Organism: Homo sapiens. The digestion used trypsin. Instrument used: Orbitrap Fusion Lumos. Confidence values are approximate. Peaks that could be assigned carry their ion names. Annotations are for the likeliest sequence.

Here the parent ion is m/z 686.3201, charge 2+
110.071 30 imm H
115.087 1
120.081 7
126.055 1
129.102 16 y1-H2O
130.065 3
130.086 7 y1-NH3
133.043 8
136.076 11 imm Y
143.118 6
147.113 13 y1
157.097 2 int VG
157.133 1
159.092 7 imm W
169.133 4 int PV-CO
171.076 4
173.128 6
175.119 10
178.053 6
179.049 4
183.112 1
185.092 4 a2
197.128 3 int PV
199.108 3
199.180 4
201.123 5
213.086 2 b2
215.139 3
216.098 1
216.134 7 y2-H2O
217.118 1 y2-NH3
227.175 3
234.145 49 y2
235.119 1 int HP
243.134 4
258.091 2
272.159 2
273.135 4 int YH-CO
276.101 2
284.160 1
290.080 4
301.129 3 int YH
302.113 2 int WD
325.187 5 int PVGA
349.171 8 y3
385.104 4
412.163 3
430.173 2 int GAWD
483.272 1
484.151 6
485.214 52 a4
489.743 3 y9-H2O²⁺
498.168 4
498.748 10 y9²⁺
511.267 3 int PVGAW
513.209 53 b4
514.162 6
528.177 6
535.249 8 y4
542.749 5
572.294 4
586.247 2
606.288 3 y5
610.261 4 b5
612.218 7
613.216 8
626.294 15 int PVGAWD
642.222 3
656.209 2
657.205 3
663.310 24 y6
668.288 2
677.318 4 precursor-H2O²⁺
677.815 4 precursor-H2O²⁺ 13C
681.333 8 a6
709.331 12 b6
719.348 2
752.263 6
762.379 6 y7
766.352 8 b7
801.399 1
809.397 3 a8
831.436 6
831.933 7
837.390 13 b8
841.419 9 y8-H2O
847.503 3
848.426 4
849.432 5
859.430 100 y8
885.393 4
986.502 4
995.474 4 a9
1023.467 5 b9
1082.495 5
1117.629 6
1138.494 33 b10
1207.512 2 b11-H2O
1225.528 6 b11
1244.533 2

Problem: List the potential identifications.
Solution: {"[Gln->pyro-Glu]-QTYHPVGAWDSK": 0.99}

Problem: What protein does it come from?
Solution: Lysozyme g-like protein 2 (LYG2, Q86SG7), residues 131 to 142.

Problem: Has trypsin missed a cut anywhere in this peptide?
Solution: Count: 0.

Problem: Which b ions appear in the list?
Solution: b2, b4, b5, b6, b7, b8, b9, b10 and b11.

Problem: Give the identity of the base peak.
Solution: Ion: y8. m/z: 859.430. Corresponds to the last 8 residues (PVGAWDSK), charge 1+.